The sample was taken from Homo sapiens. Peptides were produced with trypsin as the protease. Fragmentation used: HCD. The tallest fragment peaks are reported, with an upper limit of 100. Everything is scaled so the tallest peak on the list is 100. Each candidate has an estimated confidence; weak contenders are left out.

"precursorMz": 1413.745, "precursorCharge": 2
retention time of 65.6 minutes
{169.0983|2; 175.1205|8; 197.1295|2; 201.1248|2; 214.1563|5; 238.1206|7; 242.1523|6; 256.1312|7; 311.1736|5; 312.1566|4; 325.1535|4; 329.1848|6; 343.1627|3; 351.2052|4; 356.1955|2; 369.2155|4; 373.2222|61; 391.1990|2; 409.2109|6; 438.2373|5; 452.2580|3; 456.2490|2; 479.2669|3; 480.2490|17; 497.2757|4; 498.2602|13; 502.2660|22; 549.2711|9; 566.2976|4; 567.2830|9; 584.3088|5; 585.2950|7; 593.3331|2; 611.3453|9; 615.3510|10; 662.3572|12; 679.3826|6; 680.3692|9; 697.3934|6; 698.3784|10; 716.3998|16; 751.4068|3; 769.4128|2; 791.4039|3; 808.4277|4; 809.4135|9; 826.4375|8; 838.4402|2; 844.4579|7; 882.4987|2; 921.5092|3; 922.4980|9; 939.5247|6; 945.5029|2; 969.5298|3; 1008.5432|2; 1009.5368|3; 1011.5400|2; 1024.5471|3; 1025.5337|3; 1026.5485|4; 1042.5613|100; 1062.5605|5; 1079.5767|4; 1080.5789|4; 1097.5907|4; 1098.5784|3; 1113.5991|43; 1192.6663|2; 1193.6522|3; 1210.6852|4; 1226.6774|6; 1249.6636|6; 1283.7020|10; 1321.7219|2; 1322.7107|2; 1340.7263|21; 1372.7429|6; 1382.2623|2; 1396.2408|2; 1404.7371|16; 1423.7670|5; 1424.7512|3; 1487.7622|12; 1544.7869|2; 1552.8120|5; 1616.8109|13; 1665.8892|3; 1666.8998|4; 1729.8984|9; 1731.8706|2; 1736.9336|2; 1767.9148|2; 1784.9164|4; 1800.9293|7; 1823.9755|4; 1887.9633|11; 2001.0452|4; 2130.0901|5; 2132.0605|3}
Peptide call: QISPASIELSALEM(ox)GGLAPTQTLEPTR (0.99)
Mods: oxidation on M14
Explained intensity: 87%
From protein: Glutamate receptor ionotropic, delta-1 (GRID1, Q9ULK0)
Residues: 892-918
Observed mass: 2825.475 Da
Fragment annotation: 1042.56 is y9 | 373.22 is y3 | 1113.60 is y10 | 502.27 is y4 | 1340.73 is y13 | 480.25 is b5-NH3 | 716.40 is y6 | 1404.74 is p-H2O^2+ | 1616.81 is y15 | 498.26 is int PASIE | 1487.76 is y14 | 662.36 is y13-NH3^2+ | 1887.96 is y18 | 615.35 is y5 | 1283.70 is y12 | 680.37 is b7-NH3 | 611.35 is int PASIEL | 1729.90 is y16 | 809.41 is b8-NH3 | 567.28 is b6-NH3 | 922.50 is b9-NH3 | 826.44 is b8 | 175.12 is y1 | 256.13 is int SPA | 238.12 is int SPA-H2O | 844.46 is y7 | 1800.93 is y17 | 409.21 is b4-NH3 | 697.39 is b7 | 939.52 is b9 | 1226.68 is y11 | 329.18 is b3 | 679.38 is b7-H2O | 1249.66 is y24^2+ | 242.15 is b2 | 584.31 is b6 | 311.17 is b3-H2O | 1552.81 is y15-CH4SO | 1423.77 is y14-CH4SO | 2130.09 is y20 | 214.16 is a2 | 566.30 is b6-H2O | 808.43 is b8-H2O | 1026.55 is b10 | 497.28 is b5 | 312.16 is b3-NH3 | 1097.59 is b11 | 1080.58 is b11-H2O isotope | 1079.58 is b11-H2O | 1666.90 is y16-CH4SO isotope | 1823.98 is y18-CH4SO | 1784.92 is b18 | 2001.05 is y19 | 369.22 is int ISPA | 1210.69 is b12 | 921.51 is b9-H2O | 1025.53 is y9-NH3 | 1665.89 is y16-CH4SO | 1193.65 is b12-NH3 | 1024.55 is y9-H2O | 479.27 is b5-H2O | 1009.54 is b10-NH3 | 343.16 is int SPAS | 945.50 is y8 | 1322.71 is y13-H2O | 356.20 is y3-NH3 | 1008.54 is b10-H2O | 1192.67 is b12-H2O | 169.10 is int PA | 1736.93 is y17-CH4SO | 1321.72 is b13-H2O | 201.12 is int IS